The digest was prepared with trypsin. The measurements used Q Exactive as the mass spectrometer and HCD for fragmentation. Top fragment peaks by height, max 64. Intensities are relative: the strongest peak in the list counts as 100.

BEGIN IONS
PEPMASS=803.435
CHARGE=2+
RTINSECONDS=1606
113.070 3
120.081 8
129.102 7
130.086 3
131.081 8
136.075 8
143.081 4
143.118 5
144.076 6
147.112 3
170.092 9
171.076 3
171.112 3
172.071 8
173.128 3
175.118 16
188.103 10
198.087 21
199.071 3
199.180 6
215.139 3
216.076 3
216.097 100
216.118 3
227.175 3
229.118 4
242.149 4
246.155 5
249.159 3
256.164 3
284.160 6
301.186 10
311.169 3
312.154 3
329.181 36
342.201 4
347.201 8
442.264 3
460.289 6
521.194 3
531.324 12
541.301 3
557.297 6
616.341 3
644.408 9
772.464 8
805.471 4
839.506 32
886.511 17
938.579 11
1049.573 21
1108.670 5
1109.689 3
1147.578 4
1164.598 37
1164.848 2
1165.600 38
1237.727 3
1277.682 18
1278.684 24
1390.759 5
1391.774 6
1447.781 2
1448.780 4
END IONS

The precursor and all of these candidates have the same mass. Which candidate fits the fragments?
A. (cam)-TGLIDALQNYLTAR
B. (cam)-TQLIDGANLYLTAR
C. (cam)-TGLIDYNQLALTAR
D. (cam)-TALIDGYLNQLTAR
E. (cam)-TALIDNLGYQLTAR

Selected: C, (cam)-TGLIDYNQLALTAR.

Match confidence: fairly high, 85%
Peak labels: 216.097 -> b2 | 1165.600 -> y10 iso1 | 1164.598 -> y10 | 329.181 -> b3 | 1278.684 -> y11 iso1 | 198.087 -> b2-H2O | 1049.573 -> y9 | 1277.682 -> y11 | 886.511 -> y8 | 175.118 -> y1 | 531.324 -> y5 | 188.103 -> a2 | 301.186 -> a3 | 644.408 -> y6 | 136.075 -> Imm-Y | 772.464 -> y7 | 131.081 -> a1 | 347.201 -> y3 | 557.297 -> b5 | 460.289 -> y4 | 199.180 -> int. LI-CO | 1391.774 -> y12 iso1 | 1390.759 -> y12 | 143.118 -> int. GL-CO | 246.155 -> y2 | 229.118 -> int. ID | 1147.578 -> y10-NH3 | 1448.780 -> y13 iso1 | 242.149 -> int. QL | 342.201 -> int. LID | 442.264 -> b4 | 171.112 -> int. GL | 215.139 -> int. LT | 227.175 -> int. LI | 521.194 -> int. DYNQ | 311.169 -> b3-H2O | 1447.781 -> y13